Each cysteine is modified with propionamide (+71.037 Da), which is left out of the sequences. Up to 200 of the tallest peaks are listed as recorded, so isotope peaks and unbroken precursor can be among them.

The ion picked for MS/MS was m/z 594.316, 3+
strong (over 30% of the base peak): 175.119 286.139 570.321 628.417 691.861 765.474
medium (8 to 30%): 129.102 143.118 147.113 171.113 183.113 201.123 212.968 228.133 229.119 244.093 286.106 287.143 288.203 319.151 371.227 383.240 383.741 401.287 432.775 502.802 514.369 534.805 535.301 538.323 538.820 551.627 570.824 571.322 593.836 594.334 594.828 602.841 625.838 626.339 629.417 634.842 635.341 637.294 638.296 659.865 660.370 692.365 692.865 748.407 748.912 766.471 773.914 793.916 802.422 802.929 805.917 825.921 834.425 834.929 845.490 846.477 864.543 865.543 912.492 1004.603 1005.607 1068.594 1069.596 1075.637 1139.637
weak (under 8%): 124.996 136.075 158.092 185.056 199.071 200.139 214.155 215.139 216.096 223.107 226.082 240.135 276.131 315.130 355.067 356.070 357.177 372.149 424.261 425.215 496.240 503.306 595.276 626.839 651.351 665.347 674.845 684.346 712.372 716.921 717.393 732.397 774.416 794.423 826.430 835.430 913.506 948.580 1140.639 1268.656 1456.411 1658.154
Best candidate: LGDLNEAGM[Oxidation]VHNLLIR - high, 99%
Mods: oxidation on M9
Formula: C76H129N23O24S
Share of listed intensity explained: 72%
Protein: Unconventional myosin-VIIb (MYO7B, A0AAA9T0J5)
Explained peaks: 175.119 = y(1), 288.203 = y(2), 401.287 = y(3), 514.369 = y(4), 628.417 = y(5), 765.474 = y(6), 383.240 = y(6)++, 864.543 = y(7), 432.775 = y(7)++, 1068.594 = y(9), 534.805 = y(9)++, 1139.637 = y(10), 570.321 = y(10)++, 634.842 = y(11)++, 691.861 = y(12)++, 748.407 = y(13)++, 805.917 = y(14)++, 834.425 = y(15)++, 171.113 = b(2), 286.139 = b(3), 158.092 = y(1)-NH3, 424.261 = y(7)-NH3++, 1004.603 = y(9)-CH4SO, 502.802 = y(9)-CH4SO++, 1075.637 = y(10)-CH4SO, 538.323 = y(10)-CH4SO++, 602.841 = y(11)-CH4SO++, 625.838 = y(11)-H2O++, 659.865 = y(12)-CH4SO++, 825.921 = y(15)-NH3++, 496.240 = b(5)-NH3, 143.118 = a(2), 200.139 = internal-LN-CO, 201.123 = internal-DL-CO, 216.096 = internal-NE-CO, 226.082 = internal-NE-H2O, 228.133 = internal-LN, 229.119 = internal-DL, 244.093 = internal-NE, 315.130 = internal-NEA, 357.177 = internal-LNE, 372.149 = internal-NEAG, 287.143 = b(3) iso1, 383.741 = y(6)++ iso1, 503.306 = y(9)-CH4SO++ iso1, 538.820 = y(10)-CH4SO++ iso1, 570.824 = y(10)++ iso1, 571.322 = y(10)++ iso2, 626.339 = y(11)-H2O++ iso1, 626.839 = y(11)-H2O++ iso2, 629.417 = y(5) iso1, 635.341 = y(11)++ iso1, 660.370 = y(12)-CH4SO++ iso1, 692.365 = y(12)++ iso1, 692.865 = y(12)++ iso2, 748.912 = y(13)++ iso1, 766.471 = y(6) iso1, 826.430 = y(15)-NH3++ iso1, 834.929 = y(15)++ iso1, 835.430 = y(15)++ iso2, 865.543 = y(7) iso1, 1005.607 = y(9)-CH4SO iso1, 1069.596 = y(9) iso1, 1140.639 = y(10) iso1

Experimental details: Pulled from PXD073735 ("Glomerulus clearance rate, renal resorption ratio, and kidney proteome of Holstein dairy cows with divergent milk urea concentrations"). Organism(s): Bos taurus. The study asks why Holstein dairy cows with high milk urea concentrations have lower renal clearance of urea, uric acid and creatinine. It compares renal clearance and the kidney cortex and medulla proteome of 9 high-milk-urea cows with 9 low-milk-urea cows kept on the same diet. The sample: strain: German Holstein; material: kidney cortex and medulla; medium: total mixed ration, 15% crude protein. Protease used: trypsin. MS instrument: Q Exactive HF.